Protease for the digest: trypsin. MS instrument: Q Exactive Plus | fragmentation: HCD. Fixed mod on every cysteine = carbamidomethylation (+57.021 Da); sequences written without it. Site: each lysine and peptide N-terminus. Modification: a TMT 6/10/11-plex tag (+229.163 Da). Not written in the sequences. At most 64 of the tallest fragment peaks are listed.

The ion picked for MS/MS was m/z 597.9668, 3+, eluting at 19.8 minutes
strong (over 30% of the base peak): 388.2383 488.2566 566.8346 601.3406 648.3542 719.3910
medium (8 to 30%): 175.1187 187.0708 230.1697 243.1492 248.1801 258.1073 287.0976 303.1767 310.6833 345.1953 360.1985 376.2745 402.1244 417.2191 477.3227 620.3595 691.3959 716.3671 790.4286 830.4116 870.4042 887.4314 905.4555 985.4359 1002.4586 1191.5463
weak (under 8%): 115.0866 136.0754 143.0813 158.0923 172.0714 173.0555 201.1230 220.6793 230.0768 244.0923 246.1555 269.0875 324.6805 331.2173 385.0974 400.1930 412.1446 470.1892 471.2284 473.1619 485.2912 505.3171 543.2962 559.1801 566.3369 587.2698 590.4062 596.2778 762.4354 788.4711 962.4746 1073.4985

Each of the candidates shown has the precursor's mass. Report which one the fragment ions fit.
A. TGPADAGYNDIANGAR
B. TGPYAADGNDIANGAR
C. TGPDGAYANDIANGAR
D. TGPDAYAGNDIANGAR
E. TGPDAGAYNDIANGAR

The answer is TGPYAADGNDIANGAR, option B.

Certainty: 99%
Identified fragments:
| m/z | ion |
|---|---|
| 175.1187 | y1 |
| 246.1555 | y2 |
| 303.1767 | y3 |
| 417.2191 | y4 |
| 488.2566 | y5 |
| 601.3406 | y6 |
| 716.3671 | y7 |
| 830.4116 | y8 |
| 887.4314 | y9 |
| 1002.4586 | y10 |
| 1073.4985 | y11 |
| 331.2173 | b1 |
| 388.2383 | b2 |
| 485.2912 | b3 |
| 648.3542 | b4 |
| 719.3910 | b5 |
| 790.4286 | b6 |
| 905.4555 | b7 |
| 962.4746 | b8 |
| 1191.5463 | b10 |
| 158.0923 | y1-NH3 |
| 400.1930 | y4-NH3 |
| 471.2284 | y5-NH3 |
| 870.4042 | y9-NH3 |
| 985.4359 | y10-NH3 |
| 620.3595 | a4 |
| 691.3959 | a5 |
| 762.4354 | a6 |
| 115.0866 | int. AA-CO |
| 143.0813 | int. AA |
| 172.0714 | int. GN |
| 173.0555 | int. DG |
| 187.0708 | int. AD |
| 230.0768 | int. ND |
| 244.0923 | int. ADG |
| 258.1073 | int. AAD |
| 287.0976 | int. DGN |
| 402.1244 | int. DGND |
| 136.0754 | Y immonium |
| 230.1697 | whole tag |